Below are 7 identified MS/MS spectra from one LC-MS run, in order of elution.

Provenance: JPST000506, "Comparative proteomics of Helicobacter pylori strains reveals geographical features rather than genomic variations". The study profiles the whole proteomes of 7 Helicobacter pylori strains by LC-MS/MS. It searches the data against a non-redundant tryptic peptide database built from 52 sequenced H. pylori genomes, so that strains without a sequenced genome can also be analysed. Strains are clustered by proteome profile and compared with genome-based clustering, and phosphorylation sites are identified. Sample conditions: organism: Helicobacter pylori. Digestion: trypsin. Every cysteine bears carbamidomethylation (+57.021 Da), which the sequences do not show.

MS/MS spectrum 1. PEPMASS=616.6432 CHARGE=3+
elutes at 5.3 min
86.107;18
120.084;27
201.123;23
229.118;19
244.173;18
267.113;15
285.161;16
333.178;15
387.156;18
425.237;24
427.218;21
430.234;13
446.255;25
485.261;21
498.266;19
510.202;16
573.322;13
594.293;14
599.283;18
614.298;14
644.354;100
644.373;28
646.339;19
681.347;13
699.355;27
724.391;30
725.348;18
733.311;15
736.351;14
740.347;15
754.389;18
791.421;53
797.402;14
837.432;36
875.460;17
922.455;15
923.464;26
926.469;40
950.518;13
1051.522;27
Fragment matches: Imm-F at 120.08 | a2 at 201.12 | b2 at 229.12 | y3 at 333.18 | int(PVVE) at 425.24 | int(PTID) at 427.22 | y4 at 446.26 | b5 at 599.28 | y6 at 644.35 | y7 at 791.42 | y8 at 922.46 | b8 at 926.47 | y9 at 1051.52
Putative peptide: EVWSPVVEMFPTIDAK, probability 0.90

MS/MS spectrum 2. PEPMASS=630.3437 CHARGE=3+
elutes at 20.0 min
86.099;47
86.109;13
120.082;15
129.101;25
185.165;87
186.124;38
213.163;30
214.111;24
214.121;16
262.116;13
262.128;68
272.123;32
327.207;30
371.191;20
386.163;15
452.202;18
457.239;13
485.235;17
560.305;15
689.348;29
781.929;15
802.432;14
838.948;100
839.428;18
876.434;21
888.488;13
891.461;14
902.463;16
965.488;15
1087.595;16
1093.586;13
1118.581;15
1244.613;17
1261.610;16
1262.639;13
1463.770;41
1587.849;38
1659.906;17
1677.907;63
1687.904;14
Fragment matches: Imm-L/I at 86.10 | a2 at 185.17 | int(VN-CO) at 186.12 | b2 at 213.16 | int(VN) at 214.12 | int(VGD) at 272.12 | b3 at 327.21 | int(VGDV) at 371.19 | y5 at 560.31 | y6 at 689.35 | y14²⁺ at 781.93 | y7 at 802.43 | y15²⁺ at 838.95 | y16²⁺ at 888.49 | y8 at 965.49 | b10 at 1087.60 | y9 at 1093.59 | y13 at 1463.77
Putative peptide: IVNVGDVVKYIEDNKLA, probability 0.99

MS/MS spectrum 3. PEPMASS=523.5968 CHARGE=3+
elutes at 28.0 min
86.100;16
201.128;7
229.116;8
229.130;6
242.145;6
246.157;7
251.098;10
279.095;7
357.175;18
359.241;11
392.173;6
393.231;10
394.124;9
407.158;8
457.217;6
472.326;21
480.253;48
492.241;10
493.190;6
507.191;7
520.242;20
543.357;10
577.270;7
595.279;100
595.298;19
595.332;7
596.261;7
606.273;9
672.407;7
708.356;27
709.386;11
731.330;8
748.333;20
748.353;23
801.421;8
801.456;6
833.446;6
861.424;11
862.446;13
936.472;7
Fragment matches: int(ID) at 229.12 | y2-NH3 at 229.13 | b2 at 242.15 | y2 at 246.16 | int(DY) at 279.10 | b3 at 357.18 | y3 at 393.23 | y4 at 480.25 | a4 at 492.24 | b4 at 520.24 | y5-H2O at 577.27 | y5 at 595.28 | y6 at 708.36 | b6-NH3 at 731.33 | b6 at 748.35 | b7 at 861.42 | y8 at 936.47
Putative peptide: LQDYIDLLDSFAR, probability 0.99

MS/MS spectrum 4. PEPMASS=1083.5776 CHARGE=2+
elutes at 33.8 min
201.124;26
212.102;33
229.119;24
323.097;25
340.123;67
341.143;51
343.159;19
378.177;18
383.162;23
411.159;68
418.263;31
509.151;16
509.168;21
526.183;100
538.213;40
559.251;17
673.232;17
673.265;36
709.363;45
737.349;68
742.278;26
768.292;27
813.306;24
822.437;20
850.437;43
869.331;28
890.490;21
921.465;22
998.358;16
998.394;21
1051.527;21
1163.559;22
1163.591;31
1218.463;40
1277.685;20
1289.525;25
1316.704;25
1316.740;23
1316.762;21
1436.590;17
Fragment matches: a2 at 201.12 | b2 at 229.12 | b3 at 343.16 | y4 at 418.26 | a7 at 709.36 | b7 at 737.35 | a8 at 822.44 | b8 at 850.44 | y9 at 890.49 | b9 at 921.47 | b11 at 1163.59 | y13 at 1316.74
Putative peptide: DLNLSGHIAEILSSNAISALK, probability 0.90

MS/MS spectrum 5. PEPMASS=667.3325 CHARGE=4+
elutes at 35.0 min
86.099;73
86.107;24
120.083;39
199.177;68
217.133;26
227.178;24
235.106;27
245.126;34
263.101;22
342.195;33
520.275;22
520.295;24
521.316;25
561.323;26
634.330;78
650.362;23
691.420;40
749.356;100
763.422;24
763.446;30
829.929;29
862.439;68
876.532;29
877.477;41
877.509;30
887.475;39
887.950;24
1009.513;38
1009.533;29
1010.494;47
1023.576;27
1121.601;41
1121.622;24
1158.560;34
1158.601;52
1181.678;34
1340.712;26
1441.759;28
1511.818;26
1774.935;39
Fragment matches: Imm-L/I at 86.10 | Imm-F at 120.08 | y4 at 520.30 | y5 at 634.33 | y6 at 749.36 | y7 at 862.44 | y8 at 1009.51 | b11 at 1158.60 | b13-H2O at 1340.71
Putative peptide: IESLGHGLFGFISNNAFLDNPTFR, probability 0.90

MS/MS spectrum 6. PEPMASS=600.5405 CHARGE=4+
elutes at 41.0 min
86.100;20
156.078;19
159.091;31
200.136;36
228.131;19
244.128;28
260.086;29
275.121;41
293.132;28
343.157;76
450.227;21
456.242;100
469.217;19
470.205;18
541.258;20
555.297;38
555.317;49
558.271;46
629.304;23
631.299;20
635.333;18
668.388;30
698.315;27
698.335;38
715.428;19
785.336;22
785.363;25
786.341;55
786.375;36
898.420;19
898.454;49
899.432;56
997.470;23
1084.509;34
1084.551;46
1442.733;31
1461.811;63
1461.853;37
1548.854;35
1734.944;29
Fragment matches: Imm-L/I at 86.10 | y1 at 156.08 | a2 at 200.14 | b2 at 228.13 | int(ATA) at 244.13 | y2 at 293.13 | b4-H2O at 469.22 | b4-NH3 at 470.21 | b5 at 558.27 | b6 at 629.30 | y5 at 698.34 | y6 at 785.36 | y7 at 898.45 | y9 at 1084.55
Putative peptide: QVVCAASDGATAALSVISYLEHH, probability 0.90

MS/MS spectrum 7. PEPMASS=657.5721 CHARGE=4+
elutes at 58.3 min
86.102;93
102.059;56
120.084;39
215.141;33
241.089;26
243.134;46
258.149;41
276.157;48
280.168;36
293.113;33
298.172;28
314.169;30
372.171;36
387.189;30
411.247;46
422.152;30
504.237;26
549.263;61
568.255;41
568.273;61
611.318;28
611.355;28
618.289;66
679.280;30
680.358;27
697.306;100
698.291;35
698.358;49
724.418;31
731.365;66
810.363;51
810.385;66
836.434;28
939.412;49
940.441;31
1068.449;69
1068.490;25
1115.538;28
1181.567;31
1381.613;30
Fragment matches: Imm-F at 120.08 | int(EI) at 243.13 | y2-H2O at 258.15 | y2 at 276.16 | int(EY) at 293.11 | int(LSP) at 298.17 | int(LAE) at 314.17 | y3-H2O at 387.19 | int(EYE) at 422.15 | b5 at 549.26 | y4 at 568.26 | b6-H2O at 618.29 | y5 at 697.31 | b7-H2O at 731.37 | y6 at 810.39 | y7 at 939.41 | y8 at 1068.49 | y9 at 1181.57 | y11 at 1381.61
Putative peptide: SSFNISLSPSLLAEIEEIEYEEK, probability 0.90